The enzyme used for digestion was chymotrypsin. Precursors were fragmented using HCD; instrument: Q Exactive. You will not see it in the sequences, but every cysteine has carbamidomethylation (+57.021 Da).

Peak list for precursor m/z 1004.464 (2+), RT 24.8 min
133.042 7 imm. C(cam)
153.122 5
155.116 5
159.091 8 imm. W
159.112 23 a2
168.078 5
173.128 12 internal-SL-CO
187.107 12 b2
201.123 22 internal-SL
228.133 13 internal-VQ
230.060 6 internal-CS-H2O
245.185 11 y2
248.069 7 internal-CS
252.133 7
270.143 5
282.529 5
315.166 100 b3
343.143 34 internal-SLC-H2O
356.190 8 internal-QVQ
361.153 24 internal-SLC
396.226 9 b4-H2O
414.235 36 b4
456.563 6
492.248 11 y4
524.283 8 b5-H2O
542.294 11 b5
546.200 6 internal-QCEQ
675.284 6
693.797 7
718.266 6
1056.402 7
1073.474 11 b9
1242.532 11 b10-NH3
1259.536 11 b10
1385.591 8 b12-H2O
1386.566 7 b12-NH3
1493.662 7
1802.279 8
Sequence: SVQVQCEQNWGSLCSIL [99%]
PTMs: only the fixed ones
Theoretical neutral mass: 2006.9190 Da
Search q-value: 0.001
Neutral mass: 2006.913 Da
Order not shown by the fragments: S1-V2, C6-N9, G11-L13, C14-S15